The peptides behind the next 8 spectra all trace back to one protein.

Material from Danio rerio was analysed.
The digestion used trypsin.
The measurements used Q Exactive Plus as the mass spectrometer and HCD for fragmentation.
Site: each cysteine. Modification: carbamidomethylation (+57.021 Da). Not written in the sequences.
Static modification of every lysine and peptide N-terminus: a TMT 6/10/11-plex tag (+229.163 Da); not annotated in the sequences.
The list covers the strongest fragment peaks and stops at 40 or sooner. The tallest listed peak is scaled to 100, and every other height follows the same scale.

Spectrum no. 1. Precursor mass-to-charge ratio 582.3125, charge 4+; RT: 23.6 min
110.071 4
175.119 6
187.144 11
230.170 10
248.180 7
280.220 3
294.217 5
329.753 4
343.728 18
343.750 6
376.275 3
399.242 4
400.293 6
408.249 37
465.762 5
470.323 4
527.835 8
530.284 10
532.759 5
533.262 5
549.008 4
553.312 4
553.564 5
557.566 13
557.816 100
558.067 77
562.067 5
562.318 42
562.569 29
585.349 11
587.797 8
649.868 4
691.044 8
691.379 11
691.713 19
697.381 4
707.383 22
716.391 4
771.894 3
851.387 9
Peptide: KVLAS(+79.97)DDEDEGPKR, probability 0.99
Marked peaks: 557.816 (precursor-98^4), 558.067 (precursor-98^4 iso1), 408.249 (y(5)^2), 707.383 (b(9)-98^2), 343.728 (y(4)^2), 585.349 (b(7)-98^2), 530.284 (y(7)^2), 230.170 (cleaved tag), 527.835 (b(6)-98^2), 587.797 (y(8)^2), 343.750 (b(2)^2), 175.119 (y(1)), 400.293 (b(3)^2), 294.217 (b(1)^2), 465.762 (y(6)^2), 649.868 (b(8)-98^2), 470.323 (b(5)-98^2), 399.242 (y(5)-18^2)

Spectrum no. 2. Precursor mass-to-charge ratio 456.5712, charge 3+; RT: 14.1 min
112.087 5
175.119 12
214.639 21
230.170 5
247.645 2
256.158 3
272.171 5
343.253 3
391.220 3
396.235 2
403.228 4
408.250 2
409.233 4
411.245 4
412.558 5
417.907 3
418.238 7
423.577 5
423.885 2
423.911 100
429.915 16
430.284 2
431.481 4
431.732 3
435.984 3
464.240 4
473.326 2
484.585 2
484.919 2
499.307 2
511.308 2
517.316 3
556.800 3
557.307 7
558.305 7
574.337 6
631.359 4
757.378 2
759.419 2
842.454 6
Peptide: LSSGGQT(+79.97)PRR, probability 0.99
Marked peaks: 423.911 (precursor-98^3), 214.639 (y(3)^2), 175.119 (y(1)), 574.337 (b(4)), 842.454 (b(7)-98), 230.170 (cleaved tag), 112.087 (imm(R-17)), 411.245 (y(3)-17), 631.359 (b(5)), 464.240 (y(9)-98^2), 517.316 (b(3)), 343.253 (b(1)), 256.158 (y(4)-98^2), 759.419 (b(6)), 511.308 (y(4)-98), 499.307 (b(3)-18), 430.284 (b(2))

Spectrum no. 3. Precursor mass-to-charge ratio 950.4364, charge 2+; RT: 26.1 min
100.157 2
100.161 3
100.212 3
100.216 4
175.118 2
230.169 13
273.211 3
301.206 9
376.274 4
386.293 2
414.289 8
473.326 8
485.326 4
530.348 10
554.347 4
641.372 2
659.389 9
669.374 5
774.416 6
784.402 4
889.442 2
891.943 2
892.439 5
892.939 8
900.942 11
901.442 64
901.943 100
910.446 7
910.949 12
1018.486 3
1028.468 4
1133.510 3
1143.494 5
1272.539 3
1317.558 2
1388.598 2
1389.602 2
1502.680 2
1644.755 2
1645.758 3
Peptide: ALAS(+79.97)DDEDDEGPK, probability 0.99
Marked peaks: 901.943 (precursor-98^2 iso1), 901.442 (precursor-98^2), 230.169 (cleaved tag), 530.348 (y(3)), 301.206 (b(1)), 659.389 (y(4)), 414.289 (b(2)), 473.326 (y(2)), 774.416 (y(5)), 1143.494 (b(9)-98), 669.374 (b(5)-98), 485.326 (b(3)), 784.402 (b(6)-98), 1028.468 (b(8)-98), 376.274 (y(1)), 554.347 (b(4)-98), 1133.510 (y(8)), 273.211 (a(1)), 1018.486 (y(7)), 1272.539 (b(10)-98), 1389.602 (y(11)-98 iso1), 1388.598 (y(11)-98), 889.442 (y(6)), 386.293 (a(2)), 1317.558 (y(10)-98)

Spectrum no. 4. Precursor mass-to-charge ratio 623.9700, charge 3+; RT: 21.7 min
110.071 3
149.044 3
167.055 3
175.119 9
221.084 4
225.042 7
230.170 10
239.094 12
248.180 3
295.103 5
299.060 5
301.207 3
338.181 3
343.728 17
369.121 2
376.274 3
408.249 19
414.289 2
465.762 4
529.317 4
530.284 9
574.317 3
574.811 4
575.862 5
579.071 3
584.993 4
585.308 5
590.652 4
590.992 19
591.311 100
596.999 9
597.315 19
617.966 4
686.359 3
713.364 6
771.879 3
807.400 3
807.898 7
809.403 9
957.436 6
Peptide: ALDS(+79.97)DEDEGPKR, probability 0.99
Marked peaks: 591.311 (precursor-98^3), 408.249 (y(5)^2), 343.728 (y(4)^2), 230.170 (cleaved tag), 530.284 (y(7)^2), 175.119 (y(1)), 713.364 (b(5)-98), 957.436 (b(7)-98), 529.317 (b(3)), 617.966 (precursor-18^3), 465.762 (y(6)^2), 301.207 (b(1)), 414.289 (b(2))

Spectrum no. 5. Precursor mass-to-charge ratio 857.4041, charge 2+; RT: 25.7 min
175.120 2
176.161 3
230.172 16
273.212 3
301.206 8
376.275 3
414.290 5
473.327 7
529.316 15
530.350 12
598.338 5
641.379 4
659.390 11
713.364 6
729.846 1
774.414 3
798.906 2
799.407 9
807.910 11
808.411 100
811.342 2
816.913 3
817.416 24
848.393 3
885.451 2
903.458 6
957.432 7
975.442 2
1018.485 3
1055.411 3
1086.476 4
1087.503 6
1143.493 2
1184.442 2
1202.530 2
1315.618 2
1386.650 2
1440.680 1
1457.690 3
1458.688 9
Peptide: ALDS(+79.97)DEDEGPK, probability 0.99
Marked peaks: 808.411 (precursor-98^2), 230.172 (cleaved tag), 529.316 (b(3)), 530.350 (y(3)), 659.390 (y(4)), 301.206 (b(1)), 473.327 (y(2)), 957.432 (b(7)-98), 903.458 (y(6)), 1087.503 (y(8)-98), 713.364 (b(5)-98), 414.290 (b(2)), 598.338 (b(4)-98), 641.379 (y(4)-18), 1086.476 (b(8)-98), 774.414 (y(5)), 1055.411 (b(7)), 1018.485 (y(7)), 376.275 (y(1)), 848.393 (precursor-18^2), 273.212 (a(1)), 1202.530 (y(9)-98), 811.342 (b(5)), 1143.493 (b(9)-98), 1315.618 (y(10)-98), 885.451 (y(6)-18), 1184.442 (b(8))

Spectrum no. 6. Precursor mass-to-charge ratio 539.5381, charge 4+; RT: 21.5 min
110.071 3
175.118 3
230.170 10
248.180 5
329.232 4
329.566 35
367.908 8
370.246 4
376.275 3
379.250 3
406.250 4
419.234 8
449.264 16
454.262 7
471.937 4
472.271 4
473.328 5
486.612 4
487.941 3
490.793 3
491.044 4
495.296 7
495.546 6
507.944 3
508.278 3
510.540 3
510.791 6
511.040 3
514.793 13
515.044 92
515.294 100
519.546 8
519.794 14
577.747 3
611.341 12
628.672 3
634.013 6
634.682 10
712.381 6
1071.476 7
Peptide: ALNS(+79.97)DEDDKRPK, probability 0.98
Marked peaks: 515.294 (precursor-98^4 iso1), 515.044 (precursor-98^4), 329.566 (y(4)^3), 449.264 (y(7)^3), 230.170 (cleaved tag), 367.908 (y(5)^3), 1071.476 (b(8)-98), 712.381 (b(5)-98), 473.328 (y(2)), 406.250 (y(6)^3), 376.275 (y(1))

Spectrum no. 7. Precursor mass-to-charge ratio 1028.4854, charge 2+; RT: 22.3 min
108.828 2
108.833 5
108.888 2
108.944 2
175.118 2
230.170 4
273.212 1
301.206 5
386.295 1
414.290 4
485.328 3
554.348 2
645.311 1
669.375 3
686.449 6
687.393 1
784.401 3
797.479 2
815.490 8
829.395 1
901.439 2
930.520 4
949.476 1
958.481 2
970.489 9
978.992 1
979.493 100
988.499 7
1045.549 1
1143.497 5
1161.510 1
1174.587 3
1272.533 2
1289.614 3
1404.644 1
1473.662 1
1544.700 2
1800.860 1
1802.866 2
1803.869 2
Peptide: ALAS(+79.97)DDEDDEGPKR, probability 0.99
Marked peaks: 979.493 (precursor-98^2), 815.490 (y(5)), 686.449 (y(4)), 301.206 (b(1)), 1143.497 (b(9)-98), 930.520 (y(6)), 230.170 (cleaved tag), 414.290 (b(2)), 485.328 (b(3)), 669.375 (b(5)-98), 784.401 (b(6)-98), 1174.587 (y(8)), 1289.614 (y(9)), 175.118 (y(1)), 554.348 (b(4)-98), 1272.533 (b(10)-98), 797.479 (y(5)-18), 1544.700 (y(12)-98), 273.212 (a(1)), 1473.662 (y(11)-98), 1045.549 (y(7)), 829.395 (y(13)-98^2), 645.311 (y(9)^2), 386.295 (a(2)), 1404.644 (y(10))

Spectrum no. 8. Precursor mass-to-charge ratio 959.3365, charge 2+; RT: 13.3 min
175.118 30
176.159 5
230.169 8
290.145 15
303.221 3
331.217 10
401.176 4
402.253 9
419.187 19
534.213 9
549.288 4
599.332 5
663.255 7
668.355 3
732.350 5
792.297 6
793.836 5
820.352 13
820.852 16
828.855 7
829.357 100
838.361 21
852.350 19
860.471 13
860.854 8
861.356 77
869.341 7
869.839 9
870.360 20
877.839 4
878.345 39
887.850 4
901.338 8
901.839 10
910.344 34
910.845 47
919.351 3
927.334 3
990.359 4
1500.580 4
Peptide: TAM(+15.99)NS(+79.97)ES(+79.97)EEDEDR, probability 0.99
Marked peaks: 910.845 (precursor-98^2 iso1), 910.344 (precursor-98^2), 175.118 (y(1)), 419.187 (y(3)), 290.145 (y(2)), 331.217 (b(1)), 402.253 (b(2)), 534.213 (y(4)), 230.169 (cleaved tag), 663.255 (y(5)), 792.297 (y(6)), 732.350 (b(5)-98), 599.332 (b(4)-64), 990.359 (y(8)-98), 401.176 (y(3)-18), 549.288 (b(3)), 927.334 (precursor-64^2), 303.221 (a(1))

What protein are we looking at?
Protein IWS1 homolog isoform X1 (iws1, A0A8M1RRH3).

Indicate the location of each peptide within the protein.
TAMNSESEEDEDR (134-146), ALNSDEDDKRPK (224-235), KVLASDDEDEGPKR (315-328), ALDSDEDEGPK (330-340), ALDSDEDEGPKR (330-341), ALASDDEDDEGPK (357-369), ALASDDEDDEGPKR (357-370), LSSGGQTPRR (726-735).

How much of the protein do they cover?
75 of 824 residues covered (9%).